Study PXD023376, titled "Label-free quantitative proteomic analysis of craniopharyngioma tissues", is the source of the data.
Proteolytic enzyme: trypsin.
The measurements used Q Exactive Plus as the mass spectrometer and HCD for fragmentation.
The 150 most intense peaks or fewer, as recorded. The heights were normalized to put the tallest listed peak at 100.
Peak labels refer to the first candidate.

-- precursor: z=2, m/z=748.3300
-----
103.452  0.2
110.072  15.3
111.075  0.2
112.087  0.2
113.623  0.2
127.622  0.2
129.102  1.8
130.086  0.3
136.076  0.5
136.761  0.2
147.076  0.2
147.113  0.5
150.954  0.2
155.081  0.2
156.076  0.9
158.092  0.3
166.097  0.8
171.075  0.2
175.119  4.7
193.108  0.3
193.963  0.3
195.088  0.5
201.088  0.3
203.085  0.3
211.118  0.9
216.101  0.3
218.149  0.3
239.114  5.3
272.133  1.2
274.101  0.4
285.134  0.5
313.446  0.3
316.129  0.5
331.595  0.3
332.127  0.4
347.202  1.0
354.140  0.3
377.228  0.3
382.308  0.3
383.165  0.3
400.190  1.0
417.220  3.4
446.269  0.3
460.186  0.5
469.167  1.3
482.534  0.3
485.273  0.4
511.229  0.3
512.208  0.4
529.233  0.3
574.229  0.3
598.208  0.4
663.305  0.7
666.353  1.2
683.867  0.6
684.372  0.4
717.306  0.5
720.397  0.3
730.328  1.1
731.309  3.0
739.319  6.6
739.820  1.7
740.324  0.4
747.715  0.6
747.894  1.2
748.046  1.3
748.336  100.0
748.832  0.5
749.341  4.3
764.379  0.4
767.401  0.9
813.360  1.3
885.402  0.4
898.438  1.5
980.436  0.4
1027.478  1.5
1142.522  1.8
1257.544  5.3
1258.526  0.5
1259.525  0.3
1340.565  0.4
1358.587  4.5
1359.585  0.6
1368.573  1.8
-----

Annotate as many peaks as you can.
y1 +R 175.119, y3 +AT 347.202, y4 +V 446.269, y6 +GY 666.353, y7 +T 767.401, y8 +M 898.438, y9 +E 1027.478, y10 +D 1142.522, y11 +D 1257.544, y12 +T 1358.587, b2 +HT 239.114, b3 +D 354.140, b4 +D 469.167, b5 +E 598.208, y1-NH3 158.092, y12-H2O 1340.565, a2 211.118, parent-H2O^2 739.319, H immonium 110.072, R-NH3 immonium 112.087, Y immonium 136.076, H immonium M+1 111.075, parent-H2O^2 M+1 739.820, parent-H2O^2 M+2 740.324, y12 M+1 1359.585

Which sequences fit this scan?
HTDDEMTGYVATR
Probability: 99%
Competing matches: none close

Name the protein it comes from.
Mitogen-activated protein kinase 14 (MAPK14, Q16539), residues 174 to 186.

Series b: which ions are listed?
b2, b3, b4 and b5.